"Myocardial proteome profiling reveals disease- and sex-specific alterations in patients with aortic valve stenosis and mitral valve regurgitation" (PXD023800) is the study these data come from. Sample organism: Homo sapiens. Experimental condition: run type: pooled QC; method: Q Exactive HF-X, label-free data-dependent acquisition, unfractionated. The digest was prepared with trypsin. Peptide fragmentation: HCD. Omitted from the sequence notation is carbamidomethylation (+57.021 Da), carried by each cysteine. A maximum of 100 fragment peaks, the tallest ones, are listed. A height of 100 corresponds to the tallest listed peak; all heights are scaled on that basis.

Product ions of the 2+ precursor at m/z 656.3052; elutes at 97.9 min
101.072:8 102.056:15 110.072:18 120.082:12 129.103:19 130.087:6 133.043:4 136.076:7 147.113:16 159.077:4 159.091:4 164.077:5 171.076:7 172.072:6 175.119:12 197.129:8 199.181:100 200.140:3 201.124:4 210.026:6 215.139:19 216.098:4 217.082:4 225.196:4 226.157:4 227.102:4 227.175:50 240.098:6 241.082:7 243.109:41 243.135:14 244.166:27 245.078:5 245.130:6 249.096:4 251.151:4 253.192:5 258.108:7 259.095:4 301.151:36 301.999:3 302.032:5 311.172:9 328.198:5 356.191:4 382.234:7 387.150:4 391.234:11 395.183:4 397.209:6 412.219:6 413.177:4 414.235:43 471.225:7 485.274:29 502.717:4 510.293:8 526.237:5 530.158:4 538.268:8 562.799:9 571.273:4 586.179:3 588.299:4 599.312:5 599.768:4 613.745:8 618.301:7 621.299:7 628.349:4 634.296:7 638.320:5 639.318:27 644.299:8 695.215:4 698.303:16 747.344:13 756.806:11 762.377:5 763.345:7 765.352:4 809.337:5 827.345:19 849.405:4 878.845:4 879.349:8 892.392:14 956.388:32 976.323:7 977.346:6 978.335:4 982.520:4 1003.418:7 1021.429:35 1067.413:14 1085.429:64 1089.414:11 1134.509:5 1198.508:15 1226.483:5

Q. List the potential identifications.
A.
* ILEEECM[Oxidation]FPK - confident, 99%

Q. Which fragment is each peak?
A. 102.056 [immonium E], 120.082 [immonium F], 129.103 [y1-H2O], 130.087 [y1-NH3], 133.043 [immonium C(cam)], 147.113 [y1], 199.181 [a2], 226.157 [y2-H2O], 227.175 [b2], 244.166 [y2], 391.234 [y3], 538.268 [y4], 599.768 [y9++], 698.303 [y5], 763.345 [y6-CH4SO], 809.337 [y6-H2O], 827.345 [y6], 892.392 [y7-CH4SO], 956.388 [y7], 1021.429 [y8-CH4SO], 1067.413 [y8-H2O], 1085.429 [y8], 1134.509 [y9-CH4SO], 1198.508 [y9]